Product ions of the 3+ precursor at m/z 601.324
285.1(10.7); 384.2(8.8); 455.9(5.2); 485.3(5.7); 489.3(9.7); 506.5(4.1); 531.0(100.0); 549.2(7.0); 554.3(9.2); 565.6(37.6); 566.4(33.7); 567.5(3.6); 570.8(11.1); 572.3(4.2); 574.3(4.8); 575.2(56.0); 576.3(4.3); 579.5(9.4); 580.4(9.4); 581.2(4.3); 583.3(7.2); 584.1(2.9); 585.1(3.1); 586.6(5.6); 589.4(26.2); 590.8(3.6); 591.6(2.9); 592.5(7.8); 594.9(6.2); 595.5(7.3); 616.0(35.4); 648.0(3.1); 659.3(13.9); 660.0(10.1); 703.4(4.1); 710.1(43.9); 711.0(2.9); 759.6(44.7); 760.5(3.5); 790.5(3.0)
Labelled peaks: 616.0 = y11++ | 659.3 = y12++ | 710.1 = y13++ | 759.6 = y14++ | 285.1 = b3 | 384.2 = b4 | 485.3 = b5 | 572.3 = b6 | 554.3 = b6-H2O
Peptide: (+43.01)-AAVVTSPPPTTAPHKER
Match confidence: outside chance, 35%
Observed mass: 1800.950 Da

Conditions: The sample material stems from Mus musculus. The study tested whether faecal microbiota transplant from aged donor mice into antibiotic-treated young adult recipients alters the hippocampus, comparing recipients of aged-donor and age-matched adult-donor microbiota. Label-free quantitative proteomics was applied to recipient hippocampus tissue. The protease here was trypsin. Fragment spectra were generated by CID and measured on Orbitrap Fusion ETD. The fragment scans are low resolution (about ±0.5 m/z).